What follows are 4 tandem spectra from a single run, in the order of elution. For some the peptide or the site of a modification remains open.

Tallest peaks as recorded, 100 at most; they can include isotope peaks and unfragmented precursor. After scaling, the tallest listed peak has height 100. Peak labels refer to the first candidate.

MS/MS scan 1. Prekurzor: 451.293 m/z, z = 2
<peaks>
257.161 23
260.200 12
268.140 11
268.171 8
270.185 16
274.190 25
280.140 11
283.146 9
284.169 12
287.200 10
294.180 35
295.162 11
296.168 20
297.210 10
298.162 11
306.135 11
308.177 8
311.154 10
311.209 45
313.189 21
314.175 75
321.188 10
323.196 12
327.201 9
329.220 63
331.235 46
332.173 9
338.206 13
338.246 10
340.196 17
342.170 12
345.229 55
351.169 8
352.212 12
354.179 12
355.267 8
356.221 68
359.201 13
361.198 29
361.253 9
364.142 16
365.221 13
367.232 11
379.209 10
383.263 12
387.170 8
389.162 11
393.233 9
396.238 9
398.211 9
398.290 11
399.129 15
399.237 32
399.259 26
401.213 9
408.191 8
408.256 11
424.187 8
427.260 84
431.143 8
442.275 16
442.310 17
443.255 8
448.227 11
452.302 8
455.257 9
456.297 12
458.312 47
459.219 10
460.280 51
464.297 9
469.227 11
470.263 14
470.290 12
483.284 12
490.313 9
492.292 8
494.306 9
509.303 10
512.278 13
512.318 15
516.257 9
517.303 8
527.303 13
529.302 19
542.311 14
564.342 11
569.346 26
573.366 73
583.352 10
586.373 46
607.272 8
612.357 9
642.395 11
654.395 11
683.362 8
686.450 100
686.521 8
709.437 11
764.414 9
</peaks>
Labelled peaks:
- y2, 260.20
- b3-H2O, 311.21
- b6-NH3++, 313.19
- internal-LEA, 314.18
- b3, 329.22
- y3, 331.24
- internal-ILE, 356.22
- y7-NH3++, 399.26
- internal-ILEA, 427.26
- y4-H2O, 442.28
- b4, 442.31
- y4-NH3, 443.26
- y4, 460.28
- y5, 573.37
- b6, 642.40
- y6, 686.45
Likeliest peptide: SKILEAIK
Conf.: 50%
Competing matches: SKIIEAIK, 25%

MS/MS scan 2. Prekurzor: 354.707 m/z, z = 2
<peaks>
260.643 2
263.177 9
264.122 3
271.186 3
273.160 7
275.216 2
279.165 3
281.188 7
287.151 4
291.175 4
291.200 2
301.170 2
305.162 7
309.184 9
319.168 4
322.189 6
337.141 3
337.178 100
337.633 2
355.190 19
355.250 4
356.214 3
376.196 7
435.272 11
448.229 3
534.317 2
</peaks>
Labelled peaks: nothing assigned
Likeliest peptide: no confident match

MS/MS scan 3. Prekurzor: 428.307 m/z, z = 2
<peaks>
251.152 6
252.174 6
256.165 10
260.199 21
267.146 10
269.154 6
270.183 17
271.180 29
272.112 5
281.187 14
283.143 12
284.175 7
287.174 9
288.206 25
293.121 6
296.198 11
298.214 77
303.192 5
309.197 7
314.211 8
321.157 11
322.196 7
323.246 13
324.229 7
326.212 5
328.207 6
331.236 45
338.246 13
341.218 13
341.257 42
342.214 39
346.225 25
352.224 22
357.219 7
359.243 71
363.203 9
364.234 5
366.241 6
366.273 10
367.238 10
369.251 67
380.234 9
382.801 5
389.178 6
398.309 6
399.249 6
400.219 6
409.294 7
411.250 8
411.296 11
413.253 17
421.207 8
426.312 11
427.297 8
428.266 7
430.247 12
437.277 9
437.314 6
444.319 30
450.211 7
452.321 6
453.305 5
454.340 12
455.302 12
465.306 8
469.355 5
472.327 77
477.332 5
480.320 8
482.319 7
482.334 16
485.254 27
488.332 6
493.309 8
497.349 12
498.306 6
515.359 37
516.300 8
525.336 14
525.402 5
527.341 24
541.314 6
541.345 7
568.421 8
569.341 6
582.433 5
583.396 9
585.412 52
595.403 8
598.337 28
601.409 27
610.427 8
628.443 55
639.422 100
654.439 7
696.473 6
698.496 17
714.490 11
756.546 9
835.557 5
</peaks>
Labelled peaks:
- y2, 260.20
- y3-NH3, 314.21
- b3-H2O, 323.25
- b3-NH3, 324.23
- y3, 331.24
- b3, 341.26
- y4-H2O, 426.31
- y4, 444.32
- y5, 515.36
- y6, 628.44
- y7, 756.55
Likeliest peptide: VKLALALK
Conf.: 95%
Competing matches: none close
Chemical formula: C41H78N10O9 | Monoisotopic mass: 854.5953 Da | Matched intensity: 18% | Bonds covered: 6 of 7

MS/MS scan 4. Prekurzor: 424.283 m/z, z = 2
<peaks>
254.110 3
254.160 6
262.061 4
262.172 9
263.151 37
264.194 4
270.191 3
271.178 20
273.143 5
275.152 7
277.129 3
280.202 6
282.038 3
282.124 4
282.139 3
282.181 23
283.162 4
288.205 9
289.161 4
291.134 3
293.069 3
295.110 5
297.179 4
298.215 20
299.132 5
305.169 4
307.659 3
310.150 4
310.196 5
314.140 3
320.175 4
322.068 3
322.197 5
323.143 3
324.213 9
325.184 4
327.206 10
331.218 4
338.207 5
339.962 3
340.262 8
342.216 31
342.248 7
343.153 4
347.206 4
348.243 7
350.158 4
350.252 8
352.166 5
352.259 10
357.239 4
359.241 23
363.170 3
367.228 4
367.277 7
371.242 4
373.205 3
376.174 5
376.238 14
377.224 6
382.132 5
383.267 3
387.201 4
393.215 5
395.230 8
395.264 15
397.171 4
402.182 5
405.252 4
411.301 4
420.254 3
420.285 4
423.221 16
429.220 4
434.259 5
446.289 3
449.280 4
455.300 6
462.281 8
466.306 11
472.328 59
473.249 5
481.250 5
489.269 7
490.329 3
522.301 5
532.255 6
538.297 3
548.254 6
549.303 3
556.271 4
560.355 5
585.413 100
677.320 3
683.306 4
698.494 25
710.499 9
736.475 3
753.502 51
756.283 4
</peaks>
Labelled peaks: nothing assigned
Likeliest peptide: unknown

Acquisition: The specimen is from Hordeum vulgare. Recorded for this sample: strain: Morex. The protease used was trypsin. The mass spectrometer used for acquisition was maXis.